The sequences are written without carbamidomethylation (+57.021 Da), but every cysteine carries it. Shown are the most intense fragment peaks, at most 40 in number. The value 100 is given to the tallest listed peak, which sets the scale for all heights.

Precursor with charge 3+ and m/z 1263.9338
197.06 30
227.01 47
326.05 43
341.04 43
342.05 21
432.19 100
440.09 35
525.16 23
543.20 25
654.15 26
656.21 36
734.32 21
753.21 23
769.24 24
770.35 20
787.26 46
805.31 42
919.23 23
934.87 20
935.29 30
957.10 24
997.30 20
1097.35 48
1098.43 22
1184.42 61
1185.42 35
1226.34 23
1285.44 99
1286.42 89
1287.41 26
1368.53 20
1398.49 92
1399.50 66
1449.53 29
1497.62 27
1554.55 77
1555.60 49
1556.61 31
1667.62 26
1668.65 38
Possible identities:
1) VPEPGSSVDEDGGKLPENVTDIGVLTSYEEEDSIGR, probability 90%
PTMs: none | Formula: C160H253N41O65 | Calculated monoisotopic mass: 3788.7752 Da | Matched intensity: 69% | Backbone bonds with an ion: 16 of 35 | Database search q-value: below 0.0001 | Protein's organism: Trichodesmium erythraeum | Observed mass: 3788.780 Da | Order not fixed by the main ion series: V1-P2, P4-S7, D9-E10, D11-G13, K14-L15, P16-D21, Y28-E29, E30-D32, S33-R36
Assigned peaks:
- 197.06: b2
- 326.05: b3
- 432.19: y4
- 654.15: b7
- 734.32: b15++
- 753.21: b8
- 787.26: y7-H2O
- 805.31: y7
- 997.30: b10
- 1097.35: y9
- 1098.43: y9 M+1
- 1184.42: y10
- 1185.42: y10 M+1
- 1226.34: b13
- 1285.44: y11
- 1286.42: y11 M+1
- 1398.49: y12
- 1399.50: y12 M+1
- 1449.53: b15-H2O
- 1497.62: y13
- 1554.55: y14
- 1555.60: y14 M+1
- 1667.62: y15

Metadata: Species of origin: Trichodesmium erythraeum IMS101. Experimental condition: strain: IMS101. Proteins were proteolysed with trypsin. Instrument = Orbitrap Fusion. Low-resolution MS/MS; allow 0.5 m/z on fragment masses.